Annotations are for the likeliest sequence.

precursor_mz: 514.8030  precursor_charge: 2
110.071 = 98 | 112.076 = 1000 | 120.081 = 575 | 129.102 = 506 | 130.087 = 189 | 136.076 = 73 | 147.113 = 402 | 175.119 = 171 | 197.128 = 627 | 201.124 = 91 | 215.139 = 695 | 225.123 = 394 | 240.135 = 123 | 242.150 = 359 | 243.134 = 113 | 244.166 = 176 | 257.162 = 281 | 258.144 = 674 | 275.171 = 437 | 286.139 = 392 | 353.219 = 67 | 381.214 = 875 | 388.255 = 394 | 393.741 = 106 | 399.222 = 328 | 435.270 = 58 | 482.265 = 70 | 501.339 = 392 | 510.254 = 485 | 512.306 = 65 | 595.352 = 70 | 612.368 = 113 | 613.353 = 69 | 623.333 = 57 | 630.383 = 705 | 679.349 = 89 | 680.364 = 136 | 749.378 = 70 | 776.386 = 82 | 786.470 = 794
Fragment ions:
m/z 147.113: y1
m/z 275.171: y2
m/z 388.255: y3
m/z 630.383: y5
m/z 399.222: b4
m/z 512.306: b5
m/z 129.102: y1-H2O
m/z 130.087: y1-NH3
m/z 257.162: y2-H2O
m/z 258.144: y2-NH3
m/z 612.368: y5-H2O
m/z 613.353: y5-NH3
m/z 381.214: b4-H2O
Top candidate: TSIPLEIQK
ID confidence: 85%
Lower-ranked matches: TISPLEIQK (10%)
The order of two neighbouring residues is in doubt.
Mods: none | Molecular formula: C46H81N11O15 | Calculated monoisotopic mass: 1027.5914 Da | Backbone bonds with an ion: 5 of 8 | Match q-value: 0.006 | Protein: F-box/WD repeat-containing protein 10 (FBXW10, Q5XX13) | Organism: Homo sapiens | Observed mass: 1027.591 Da

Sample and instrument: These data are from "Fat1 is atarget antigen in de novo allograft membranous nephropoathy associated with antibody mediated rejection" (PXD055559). This sample is of Homo sapiens origin. Sample conditions: material: kidney allograft glomeruli (laser-microdissected, FFPE). Enzymatic digestion was performed using trypsin. The spectra were recorded on Q Exactive.